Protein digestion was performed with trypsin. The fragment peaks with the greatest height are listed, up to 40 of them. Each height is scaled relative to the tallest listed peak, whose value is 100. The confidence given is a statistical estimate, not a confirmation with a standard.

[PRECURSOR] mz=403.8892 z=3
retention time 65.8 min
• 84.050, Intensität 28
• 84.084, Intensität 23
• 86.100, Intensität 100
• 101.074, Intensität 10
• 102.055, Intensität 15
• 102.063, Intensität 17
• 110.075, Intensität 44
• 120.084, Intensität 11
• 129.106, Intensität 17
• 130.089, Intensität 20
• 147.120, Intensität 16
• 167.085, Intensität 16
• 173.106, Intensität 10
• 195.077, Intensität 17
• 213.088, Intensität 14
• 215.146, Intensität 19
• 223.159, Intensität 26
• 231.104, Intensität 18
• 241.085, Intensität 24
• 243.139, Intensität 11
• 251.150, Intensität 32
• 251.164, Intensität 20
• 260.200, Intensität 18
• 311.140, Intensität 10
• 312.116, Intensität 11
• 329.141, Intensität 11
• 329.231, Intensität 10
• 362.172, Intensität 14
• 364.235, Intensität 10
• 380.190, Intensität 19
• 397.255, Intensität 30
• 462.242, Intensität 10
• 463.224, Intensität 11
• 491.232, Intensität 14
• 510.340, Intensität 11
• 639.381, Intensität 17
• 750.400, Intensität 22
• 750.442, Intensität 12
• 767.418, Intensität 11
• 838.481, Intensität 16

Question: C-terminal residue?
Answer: That is lysine (K).

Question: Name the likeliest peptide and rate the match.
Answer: IEEAQELHLK
Confidence: 99%

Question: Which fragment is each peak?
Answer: y2 (260.200) | y3 (397.255) | y4 (510.340) | y5 (639.381) | y7 (838.481) | b2 (243.139) | Imm-E (102.055)

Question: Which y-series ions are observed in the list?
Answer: y2, y3, y4, y5 and y7.

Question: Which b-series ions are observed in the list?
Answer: b2.

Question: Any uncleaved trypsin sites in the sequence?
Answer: No, none.